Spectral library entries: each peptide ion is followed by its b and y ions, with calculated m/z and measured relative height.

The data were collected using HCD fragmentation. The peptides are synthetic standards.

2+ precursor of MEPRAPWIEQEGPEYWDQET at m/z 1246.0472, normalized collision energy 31
120.07:17 (y1),
249.11:12 (y2),
261.09:12 (b2),
377.17:28 (y3),
492.19:18 (y4),
514.24:50 (b4),
585.28:57 (b5),
678.27:33 (y5),
682.33:8 (b6),
712.84:6 (b12++),
825.88:11 (b14++),
841.34:17 (y6),
868.41:43 (b7),
907.41:10 (b15++),
981.50:99 (b8),
1000.45:8 (b16++),
1057.97:8 (b17++),
1067.43:23 (y8),
1110.54:69 (b9),
1116.01:24 (y18++),
1124.45:27 (y9),
1238.60:46 (b10),
1253.50:11 (y10),
1367.64:100 (b11),
1381.55:5 (y11),
1424.66:45 (b12),
1521.72:7 (b13),
1650.76:30 (b14),
1813.82:23 (b15)

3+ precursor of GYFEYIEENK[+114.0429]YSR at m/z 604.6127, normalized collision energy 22
175.12:2 (y1),
221.09:17 (b2),
262.15:5 (y2),
368.16:8 (b3),
391.20:2 (y5++),
425.21:8 (y3),
455.72:3 (y6++),
497.20:4 (b4),
520.24:8 (y7++),
576.79:15 (y8++),
658.32:42 (y9++),
660.27:2 (b5),
667.35:3 (y4),
722.84:38 (y10++),
773.35:2 (b6),
781.40:4 (y5),
796.37:100 (y11++),
910.44:6 (y6),
1039.48:14 (y7),
1152.56:4 (y8),
1315.63:2 (y9)

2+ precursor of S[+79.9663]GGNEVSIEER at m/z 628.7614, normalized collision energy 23
175.12:5 (y1),
225.03:3 (b2),
282.05:4 (b3),
304.16:13 (y2),
396.09:8 (b4),
433.20:29 (y3),
488.24:18 (y8++),
516.75:2 (y9++),
525.13:23 (b5),
546.29:15 (y4),
624.20:7 (b6),
633.32:100 (y5),
732.39:54 (y6),
861.43:26 (y7),
975.47:25 (y8),
1032.50:1 (y9),
1089.52:1 (y10)

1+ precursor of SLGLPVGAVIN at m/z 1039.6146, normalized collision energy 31
133.06:4 (y1),
201.12:17 (b2),
246.14:20 (y2),
258.14:75 (b3),
345.21:5 (y3),
371.23:28 (b4),
468.28:10 (b5),
473.27:7 (y5),
567.35:15 (b6),
624.37:14 (b7),
669.39:100 (y7),
695.41:36 (b8),
782.48:4 (y8),
794.48:23 (b9)

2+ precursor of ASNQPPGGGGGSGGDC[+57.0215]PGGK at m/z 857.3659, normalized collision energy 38
147.11:4 (y1),
159.08:7 (b2),
204.13:11 (y2),
261.16:11 (y3),
273.12:16 (b3),
358.21:71 (y4),
401.18:15 (b4),
498.23:6 (b5),
518.24:42 (y5),
608.75:49 (y15++),
633.27:6 (y6),
657.28:100 (y16++),
690.29:8 (y7),
747.31:17 (y8),
834.34:9 (y9),
891.36:9 (y10),
948.38:11 (y11),
1005.41:13 (y12),
1062.43:17 (y13),
1119.45:29 (y14),
1216.50:54 (y15),
1313.55:44 (y16)

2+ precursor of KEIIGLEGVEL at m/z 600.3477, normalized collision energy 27
132.10:30 (y1),
258.14:5 (b2),
261.14:23 (y2),
360.21:1 (y3),
371.23:15 (b3),
392.23:4 (b7++),
417.23:2 (y4),
420.74:9 (b8++),
470.28:5 (b9++),
484.31:23 (b4),
534.80:5 (b10++),
541.33:6 (b5),
546.28:6 (y5),
654.42:19 (b6),
716.38:6 (y7),
783.46:19 (b7),
829.47:6 (y8),
840.48:54 (b8),
939.55:100 (b9),
1068.59:55 (b10)

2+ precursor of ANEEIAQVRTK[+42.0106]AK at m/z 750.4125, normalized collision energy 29
147.11:16 (y1),
186.09:38 (b2),
218.15:18 (y2),
315.13:28 (b3),
388.26:5 (y3),
444.17:48 (b4),
472.29:5 (y8++),
489.30:9 (y4),
528.83:17 (y9++),
557.26:15 (b5),
593.35:17 (y10++),
628.29:6 (b6),
641.84:5 (b11++),
645.40:29 (y5),
657.87:26 (y11++),
714.89:15 (y12++),
744.47:26 (y6),
756.35:3 (b7),
872.53:38 (y7),
943.57:100 (y8),
1011.52:8 (b9),
1056.65:41 (y9),
1185.69:19 (y10),
1282.68:8 (b11),
1314.74:7 (y11),
1353.71:11 (b12)

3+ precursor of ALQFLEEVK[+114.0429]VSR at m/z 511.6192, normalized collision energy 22
175.12:4 (y1),
185.13:32 (b2),
262.15:10 (y2),
302.18:11 (y4++),
313.19:15 (b3),
351.72:7 (y5++),
361.22:16 (y3),
416.24:5 (y6++),
460.26:6 (b4),
480.76:13 (y7++),
537.30:16 (y8++),
573.34:5 (b5),
586.82:2 (b9++),
603.36:16 (y4),
610.84:69 (y9++),
636.35:6 (b10++),
674.86:100 (y10++),
702.43:7 (y5),
731.41:6 (y11++),
831.47:10 (y6),
930.49:3 (b8),
960.51:10 (y7),
1073.59:6 (y8),
1220.66:2 (y9)

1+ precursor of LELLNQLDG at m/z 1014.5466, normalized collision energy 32
191.07:7 (y2),
243.13:100 (b2),
356.22:66 (b3),
432.21:4 (y4),
546.25:6 (y5),
583.34:14 (b5),
659.34:3 (y6),
711.40:21 (b6),
824.49:4 (b7)

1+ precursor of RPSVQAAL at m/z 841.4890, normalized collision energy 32
254.16:100 (b2),
341.19:18 (b3),
440.26:23 (b4),
568.32:19 (b5),
639.36:28 (b6),
685.39:36 (y7),
710.39:89 (b7)